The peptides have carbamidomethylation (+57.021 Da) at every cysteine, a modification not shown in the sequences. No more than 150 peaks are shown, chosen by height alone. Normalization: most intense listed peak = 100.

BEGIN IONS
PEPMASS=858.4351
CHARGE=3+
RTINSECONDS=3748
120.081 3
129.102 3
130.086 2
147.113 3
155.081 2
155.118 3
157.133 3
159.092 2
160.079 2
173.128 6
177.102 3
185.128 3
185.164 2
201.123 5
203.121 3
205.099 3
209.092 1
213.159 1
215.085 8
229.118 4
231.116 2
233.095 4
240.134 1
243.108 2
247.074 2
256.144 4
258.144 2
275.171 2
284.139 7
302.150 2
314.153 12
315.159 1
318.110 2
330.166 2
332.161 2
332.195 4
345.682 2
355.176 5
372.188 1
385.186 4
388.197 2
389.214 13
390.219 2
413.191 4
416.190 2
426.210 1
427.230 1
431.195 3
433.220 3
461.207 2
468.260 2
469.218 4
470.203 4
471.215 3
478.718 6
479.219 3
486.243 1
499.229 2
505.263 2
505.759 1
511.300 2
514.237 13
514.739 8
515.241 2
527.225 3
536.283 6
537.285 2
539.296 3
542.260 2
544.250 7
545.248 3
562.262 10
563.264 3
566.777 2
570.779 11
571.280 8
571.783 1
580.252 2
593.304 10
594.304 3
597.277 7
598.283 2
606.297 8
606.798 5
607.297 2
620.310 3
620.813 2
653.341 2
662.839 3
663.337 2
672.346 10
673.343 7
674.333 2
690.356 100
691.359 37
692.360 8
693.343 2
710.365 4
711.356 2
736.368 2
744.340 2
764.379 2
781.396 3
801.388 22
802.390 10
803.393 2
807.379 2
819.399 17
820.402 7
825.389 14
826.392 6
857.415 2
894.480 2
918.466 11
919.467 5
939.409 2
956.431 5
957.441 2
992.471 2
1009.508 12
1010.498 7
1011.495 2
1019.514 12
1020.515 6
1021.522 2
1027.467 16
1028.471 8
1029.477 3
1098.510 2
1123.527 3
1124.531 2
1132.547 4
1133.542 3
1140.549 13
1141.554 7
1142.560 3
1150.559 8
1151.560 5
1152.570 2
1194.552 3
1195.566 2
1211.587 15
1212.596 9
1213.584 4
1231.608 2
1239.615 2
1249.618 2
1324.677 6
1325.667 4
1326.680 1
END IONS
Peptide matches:
  LAPWANQIDMALVMTVEPGFGGQK	confident
Calculated mass: 2572.2818 Da; Explained intensity: 69%; Taxon: Homo sapiens; Neutral mass: 2572.283 Da; Stretches of unproven order: L1-A2, P3-W4
Peak labels: F immonium (120.081), y1-H2O (129.102), y1-NH3 (130.086), y1 (147.113), int(PG) (155.081), a2 (157.133), W immonium (159.092), int(TV-CO) (173.128), int(GF-CO) (177.102), b2 (185.128), int(LV-CO) (185.164), int(TV) (201.123), int(VM-CO) (203.121), int(GF) (205.099), int(LV) (213.159), int(MT-H2O) (215.085), int(ID) (229.118), int(VM) (231.116), int(MT) (233.095), int(NQ) (243.108), int(DM) (247.074), int(PW-CO) (256.144), y2-NH3 (258.144), y2 (275.171), int(PW) (284.139), int(PGF) (302.150), int(VMT-H2O) (314.153), int(VMT-H2O) isotope (315.159), int(DMA) (318.110), int(TVE) (330.166), int(VMT) (332.161), y3 (332.195), y7++ (345.682), int(APW) (355.176), y4-NH3 (372.188), y4 (389.214), y4 isotope (390.219), int(PGFGG) (416.190), int(APWA) (426.210), int(ANQI) (427.230), int(IDMA) (431.195), int(MTVE) (461.207), b4 (468.260), int(PWAN) (469.218), a5 (511.300), y5 (536.283), y5 isotope (537.285), b5 (539.296), int(PGFGGQ) (544.250), int(PGFGGQ) isotope (545.248), y11-H2O++ (566.777), y6 (593.304), y6 isotope (594.304), int(PWANQ) (597.277), int(PWANQ) isotope (598.283), b6 (653.341), y7 (690.356), y7 isotope (691.359), y7 2nd isotope (692.360), int(PWANQI) (710.365), b7-NH3 (764.379), b7 (781.396), y8-H2O (801.388), y8-H2O isotope (802.390), y8-H2O 2nd isotope (803.393), y8 (819.399), y8 isotope (820.402), b8 (894.480), y9 (918.466), y9 isotope (919.467), b9 (1009.508), y10 (1019.514), y10 isotope (1020.515), y10 2nd isotope (1021.522), b10-NH3 (1123.527), b10-NH3 isotope (1124.531), y11-H2O (1132.547), y11-H2O isotope (1133.542), b10 (1140.549), b10 isotope (1141.554), b10 2nd isotope (1142.560), y11 (1150.559), y11 isotope (1151.560), y11 2nd isotope (1152.570), b11-NH3 (1194.552), b11-NH3 isotope (1195.566), b11 (1211.587), b11 isotope (1212.596), y12-H2O (1231.608), y12 (1249.618), b12 (1324.677)

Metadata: The sample analysed here came from Homo sapiens. Fragmentation technique: HCD.